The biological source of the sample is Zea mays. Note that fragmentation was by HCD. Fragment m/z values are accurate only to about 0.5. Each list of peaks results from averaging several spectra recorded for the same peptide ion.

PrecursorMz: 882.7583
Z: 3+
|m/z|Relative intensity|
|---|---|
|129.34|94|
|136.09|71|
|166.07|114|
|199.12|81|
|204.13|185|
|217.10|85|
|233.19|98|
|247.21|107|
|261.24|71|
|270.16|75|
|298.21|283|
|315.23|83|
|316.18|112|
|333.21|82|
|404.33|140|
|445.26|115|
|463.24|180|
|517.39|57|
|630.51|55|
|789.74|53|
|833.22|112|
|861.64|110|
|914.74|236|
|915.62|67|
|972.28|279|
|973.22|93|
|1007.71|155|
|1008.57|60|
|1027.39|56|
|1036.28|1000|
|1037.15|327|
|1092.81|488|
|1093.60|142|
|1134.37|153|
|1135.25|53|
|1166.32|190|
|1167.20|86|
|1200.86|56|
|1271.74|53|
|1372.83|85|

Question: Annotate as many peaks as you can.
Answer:
y2 +GK 204.13
y3 +E 333.21
y4 +A 404.33
y5 +L 517.39
y6 +L 630.51
y11 1200.86
y12 +A 1271.74
y13 +T 1372.83
y15²⁺ +YE 833.22
y16²⁺ +Y 914.74
y17²⁺ +D 972.28
y18²⁺ +A 1007.71
y19²⁺ +G 1036.28
y20²⁺ +L 1092.81
y21²⁺ +M(+15.99) 1166.32
b2 +DT 217.10
b3 +V 316.18
b4 +M(+15.99) 463.24
y3-H2O 315.23
b2-H2O 199.12
b3-H2O 298.21
b4-H2O 445.26
immonium Y 136.09

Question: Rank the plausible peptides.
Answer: DTVM(+15.99)LGADYYETAVERGELLAEGK
Match probability: 99%
Other candidates: nothing close

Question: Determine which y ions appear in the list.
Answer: y2, y3, y4, y5, y6, y11, y12, y13, y15, y16, y17, y18, y19, y20 and y21.

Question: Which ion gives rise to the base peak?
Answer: m/z 1036.28 is labelled y19²⁺, which refers to the last 19 residues (GADYYETAVERGELLAEGK), charge 2+.

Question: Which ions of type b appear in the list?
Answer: b2, b3 and b4.